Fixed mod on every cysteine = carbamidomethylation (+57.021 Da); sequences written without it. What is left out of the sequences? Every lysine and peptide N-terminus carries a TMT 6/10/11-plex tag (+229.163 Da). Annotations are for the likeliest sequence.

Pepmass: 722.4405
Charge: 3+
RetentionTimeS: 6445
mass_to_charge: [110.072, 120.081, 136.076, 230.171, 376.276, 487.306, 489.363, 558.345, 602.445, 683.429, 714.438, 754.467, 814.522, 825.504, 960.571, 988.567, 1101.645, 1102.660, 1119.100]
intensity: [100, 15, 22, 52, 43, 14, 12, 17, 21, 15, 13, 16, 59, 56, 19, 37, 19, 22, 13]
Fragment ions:
- 110.072: imm H
- 814.522: y5
- 825.504: b7
- 230.171: whole tag
- 376.276: y1
- 988.567: b8
- 136.076: imm Y
- 602.445: y3
- 960.571: a8
- 1101.645: b9
- 754.467: b6
- 683.429: b5
- 487.306: b3
- 489.363: y2
Call: GLSPVAAYLHIPDIIK - 0.99
Intensity explained: 86% | Backbone bonds with an ion: 10 of 15 | Source protein: Pyruvate carboxylase (pcxb, F1QYZ6) | Residues whose order the peaks leave open: G1-S3, P4-V5, H10-I11, P12-D13

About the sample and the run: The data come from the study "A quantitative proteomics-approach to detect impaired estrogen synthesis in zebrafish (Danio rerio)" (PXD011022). The sample comes from Danio rerio. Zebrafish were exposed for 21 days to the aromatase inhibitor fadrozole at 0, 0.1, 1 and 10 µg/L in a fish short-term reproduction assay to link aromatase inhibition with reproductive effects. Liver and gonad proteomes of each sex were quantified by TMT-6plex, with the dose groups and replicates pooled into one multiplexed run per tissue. Experimental condition: material: liver; time: 21 days exposure. Proteins were cut into peptides with trypsin. MS used: Q Exactive.